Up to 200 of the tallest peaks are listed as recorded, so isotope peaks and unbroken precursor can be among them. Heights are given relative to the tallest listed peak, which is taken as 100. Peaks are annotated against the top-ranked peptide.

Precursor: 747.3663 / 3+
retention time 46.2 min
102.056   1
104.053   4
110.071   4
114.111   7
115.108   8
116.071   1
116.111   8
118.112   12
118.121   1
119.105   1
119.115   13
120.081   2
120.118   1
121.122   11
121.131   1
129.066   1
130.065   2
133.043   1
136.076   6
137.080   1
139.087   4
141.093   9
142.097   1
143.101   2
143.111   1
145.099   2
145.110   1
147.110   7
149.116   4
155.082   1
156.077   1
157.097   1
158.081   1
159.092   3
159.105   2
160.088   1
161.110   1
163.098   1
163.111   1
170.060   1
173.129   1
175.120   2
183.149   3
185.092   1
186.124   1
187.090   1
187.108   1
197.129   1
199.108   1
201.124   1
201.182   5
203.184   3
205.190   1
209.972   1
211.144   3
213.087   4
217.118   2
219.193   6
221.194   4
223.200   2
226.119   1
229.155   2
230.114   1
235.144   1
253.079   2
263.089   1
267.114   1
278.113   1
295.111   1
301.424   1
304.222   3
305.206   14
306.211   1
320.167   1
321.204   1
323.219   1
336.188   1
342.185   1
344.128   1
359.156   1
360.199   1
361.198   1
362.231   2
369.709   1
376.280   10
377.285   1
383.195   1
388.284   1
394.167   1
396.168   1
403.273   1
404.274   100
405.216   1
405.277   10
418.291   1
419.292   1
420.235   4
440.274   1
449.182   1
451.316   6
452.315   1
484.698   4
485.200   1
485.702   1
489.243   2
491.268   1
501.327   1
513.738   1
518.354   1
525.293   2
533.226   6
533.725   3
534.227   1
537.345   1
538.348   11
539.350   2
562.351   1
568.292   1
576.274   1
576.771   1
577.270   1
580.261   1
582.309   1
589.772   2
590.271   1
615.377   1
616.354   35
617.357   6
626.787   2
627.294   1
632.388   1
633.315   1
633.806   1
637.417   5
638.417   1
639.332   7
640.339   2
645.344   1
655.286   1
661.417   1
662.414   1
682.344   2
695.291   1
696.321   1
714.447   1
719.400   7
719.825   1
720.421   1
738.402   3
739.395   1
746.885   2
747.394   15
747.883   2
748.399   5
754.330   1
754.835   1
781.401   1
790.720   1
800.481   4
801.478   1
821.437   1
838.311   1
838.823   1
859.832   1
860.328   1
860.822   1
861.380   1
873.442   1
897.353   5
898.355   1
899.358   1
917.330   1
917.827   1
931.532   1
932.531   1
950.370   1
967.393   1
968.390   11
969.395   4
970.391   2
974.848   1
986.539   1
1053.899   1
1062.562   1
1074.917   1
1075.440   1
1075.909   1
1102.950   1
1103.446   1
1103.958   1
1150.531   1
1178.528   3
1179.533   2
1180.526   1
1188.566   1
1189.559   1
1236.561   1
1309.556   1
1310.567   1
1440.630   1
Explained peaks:
104.05	immonium M
114.11	reporter ion
115.11	reporter ion
116.11	reporter ion
118.11	reporter ion
118.12	reporter ion
119.11	reporter ion
119.12	reporter ion
120.12	reporter ion
121.12	reporter ion
133.04	immonium C(cam)
136.08	immonium Y
137.08	immonium Y iso1
420.24	b1
451.32	y1
452.32	y1 iso1
538.35	y2
539.35	y2 iso1
580.26	b2
637.42	y3
638.42	y3 iso1
695.29	b3
800.48	y4
801.48	y4 iso1
897.35	b5
898.36	b5 iso1
899.36	b5 iso2
931.53	y5
932.53	y5 iso1
950.37	b6-H2O
968.39	b6
969.40	b6 iso1
970.39	b6 iso2
1062.56	y6
1150.53	a8
1178.53	b8
1179.53	b8 iso1
1309.56	b9
1310.57	b9 iso1
Ranking:
* [+304.2054]-N[+0.9840]C[+57.0215]DSDAPLMMYVSK[+304.2054], probability 99%
PTMs: an iTRAQ 8-plex tag on the N-terminus, deamidation on N1, carbamidomethylation on C2 and an iTRAQ 8-plex tag on K14
Chemical formula: C81[13C]14H154N22[15N]2O31S3
Calculated mass: 2239.0784 Da
Mass error: -0.6 ppm
Share of listed intensity explained: 26%
Backbone bonds with an ion: 11 of 13
Precursor neutral mass: 2239.077 Da
Order not fixed by the main ion series: S4-D5, P7-L8

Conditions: The sample under study is from Penaeus vannamei. Conditions of this sample: material: hepatopancreas; treatment: white spot syndrome virus infection; time: 12 h post infection. Digestion: trypsin. Measurements were performed with Q Exactive HF as the instrument.